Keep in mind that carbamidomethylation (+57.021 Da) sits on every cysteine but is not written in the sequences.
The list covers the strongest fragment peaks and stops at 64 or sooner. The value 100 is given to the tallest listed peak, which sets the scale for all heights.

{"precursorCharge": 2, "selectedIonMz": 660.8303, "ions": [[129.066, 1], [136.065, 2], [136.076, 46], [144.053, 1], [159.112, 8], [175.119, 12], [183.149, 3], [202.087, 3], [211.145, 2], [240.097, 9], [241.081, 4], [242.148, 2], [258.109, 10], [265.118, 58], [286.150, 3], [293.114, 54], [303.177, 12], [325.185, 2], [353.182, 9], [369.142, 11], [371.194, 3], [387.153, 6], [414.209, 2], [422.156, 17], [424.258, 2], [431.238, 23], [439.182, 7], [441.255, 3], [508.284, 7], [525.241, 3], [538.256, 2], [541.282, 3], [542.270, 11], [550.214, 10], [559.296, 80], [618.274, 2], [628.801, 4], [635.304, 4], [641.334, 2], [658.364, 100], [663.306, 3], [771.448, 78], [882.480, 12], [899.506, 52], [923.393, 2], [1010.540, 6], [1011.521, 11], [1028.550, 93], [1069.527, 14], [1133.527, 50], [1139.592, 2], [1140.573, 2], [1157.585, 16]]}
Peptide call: YEEQLVQQQR
Estimated probability: 99%
Other possibilities: none
Mods: none; Formula: C56H89N17O20; Theoretical neutral mass: 1319.6470 Da; Explained intensity: 85%; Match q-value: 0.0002; Source protein: ATPase family AAA domain-containing protein 3A homolog (LOC113495539, A0A7E5VP72); Protein positions: 137-146; Protein's organism: Trichoplusia ni; Precursor neutral mass: 1319.646 Da; Residues the ladder does not order: none
Peak labels:
175.12: y1+
303.18: y2+
431.24: y3+
559.30: y4+
658.36: y5+
771.45: y6+
899.51: y7+
1028.55: y8+
1157.59: y9+
293.11: b2+
422.16: b3+
550.21: b4+
286.15: y2-NH3+
414.21: y3-NH3+
541.28: y4-H2O+
542.27: y4-NH3+
641.33: y5-NH3+
882.48: y7-NH3+
1010.54: y8-H2O+
1011.52: y8-NH3+
1140.57: y9-NH3+
265.12: a2+
240.10: EQ-H2O internal
242.15: QL internal
258.11: EQ internal
353.18: EQL-H2O internal
369.14: EEQ-H2O internal
371.19: EQL internal
387.15: EEQ internal
136.08: imm. Y

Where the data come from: Species listed for the study: Spodoptera frugiperda and Trichoplusia ni. Sample conditions: strain: High Five; material: cells; extract: tryptic peptides, high pH reversed-phase prefractionated; method: MaxQuant Andromeda peak list, HCD FTMS. The digesting enzyme was trypsin. The peak lists were processed by MaxQuant, which moves fragments of known charge to their 1+ m/z.